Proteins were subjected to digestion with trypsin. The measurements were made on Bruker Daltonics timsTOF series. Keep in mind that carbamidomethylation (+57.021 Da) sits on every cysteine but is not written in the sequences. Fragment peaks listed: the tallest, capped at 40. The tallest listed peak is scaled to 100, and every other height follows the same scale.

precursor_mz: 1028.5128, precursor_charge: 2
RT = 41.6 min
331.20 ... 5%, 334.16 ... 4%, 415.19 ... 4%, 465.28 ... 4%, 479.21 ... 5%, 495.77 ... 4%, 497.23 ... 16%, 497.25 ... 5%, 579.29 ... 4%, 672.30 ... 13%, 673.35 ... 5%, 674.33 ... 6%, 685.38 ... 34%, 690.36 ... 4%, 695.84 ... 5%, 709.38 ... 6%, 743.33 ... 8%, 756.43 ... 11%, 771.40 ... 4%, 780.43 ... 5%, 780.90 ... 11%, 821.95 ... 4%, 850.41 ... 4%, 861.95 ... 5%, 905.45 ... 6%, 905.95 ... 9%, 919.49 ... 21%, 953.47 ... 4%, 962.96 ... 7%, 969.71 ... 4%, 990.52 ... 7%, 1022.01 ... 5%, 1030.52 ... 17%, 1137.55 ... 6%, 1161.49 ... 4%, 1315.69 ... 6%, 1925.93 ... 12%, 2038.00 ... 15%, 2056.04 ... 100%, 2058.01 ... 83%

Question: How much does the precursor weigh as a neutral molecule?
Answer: The value is 2055.011 Da, the product of (m/z − 1.00728) and 2.

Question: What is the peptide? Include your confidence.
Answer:
#1 SKGVDVVAYANQDLVYSDL: 0.99

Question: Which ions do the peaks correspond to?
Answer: 334.16 (y3 +SDL) | 497.23 (y4 +Y) | 709.38 (y6 +LV) | 1137.55 (y10) | 685.38 (b7) | 756.43 (b8 +A) | 919.49 (b9 +Y) | 990.52 (b10 +A) | 495.77 (b10(2+)) | 674.33 (b13(2+) +NQD) | 861.95 (b16(2+) +LVY) | 905.45 (b17(2+) +S) | 962.96 (b18(2+) +D) | 479.21 (y4-H2O) | 771.40 (b15-H2O(2+)) | 905.95 (b17(2+) M+1)